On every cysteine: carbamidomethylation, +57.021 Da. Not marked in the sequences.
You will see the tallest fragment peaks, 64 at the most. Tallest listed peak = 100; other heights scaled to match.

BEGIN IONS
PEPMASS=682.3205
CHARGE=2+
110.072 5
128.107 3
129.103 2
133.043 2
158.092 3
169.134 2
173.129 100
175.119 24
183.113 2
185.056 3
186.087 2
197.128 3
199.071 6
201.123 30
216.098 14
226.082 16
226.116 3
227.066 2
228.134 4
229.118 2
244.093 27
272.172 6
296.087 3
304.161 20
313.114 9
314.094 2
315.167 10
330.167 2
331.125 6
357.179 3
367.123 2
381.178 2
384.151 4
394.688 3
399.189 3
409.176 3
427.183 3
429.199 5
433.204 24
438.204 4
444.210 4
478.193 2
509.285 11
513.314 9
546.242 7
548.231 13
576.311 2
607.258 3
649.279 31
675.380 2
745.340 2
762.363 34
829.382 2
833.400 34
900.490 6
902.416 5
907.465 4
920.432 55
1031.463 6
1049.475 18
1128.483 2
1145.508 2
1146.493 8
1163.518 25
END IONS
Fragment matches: {"175.12": "y1 +R", "304.16": "y2 +E", "433.20": "y3 +E", "548.23": "y4 +D", "649.28": "y5 +T", "762.36": "y6 +L", "833.40": "y7 +A", "920.43": "y8 +S", "1049.48": "y9 +E", "1163.52": "y10 +N", "201.12": "b2 +SL", "315.17": "b3 +N", "444.21": "b4 +E", "158.09": "y1-NH3", "745.34": "y6-NH3", "902.42": "y8-H2O", "1031.46": "y9-H2O", "1145.51": "y10-H2O", "1146.49": "y10-NH3", "183.11": "b2-H2O", "427.18": "b4-NH3", "173.13": "a2", "216.10": "int NE-CO", "226.08": "int NE-H2O", "228.13": "int LN", "244.09": "int NE", "313.11": "int NES-H2O", "330.17": "int LTD", "331.13": "int NES", "357.18": "int LNE"}
Proposed sequence: SLNESALTDEER
Conf.: confident
Modified residues: none; Molecular formula: C54H90N16O25; Monoisotopic mass: 1362.6263 Da; Precursor error: +0.1 ppm; Intensity explained: 81%; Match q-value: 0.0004; Precursor neutral mass: 1362.626 Da

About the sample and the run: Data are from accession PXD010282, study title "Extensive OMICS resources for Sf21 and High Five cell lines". Species listed for the study: Spodoptera frugiperda and Trichoplusia ni. Sample details: strain: Sf21; material: cells; extract: tryptic peptides, high pH reversed-phase prefractionated; method: MaxQuant Andromeda peak list, HCD FTMS. Proteins were proteolysed with trypsin. Charge deconvolution was applied to those fragments whose charge was readable.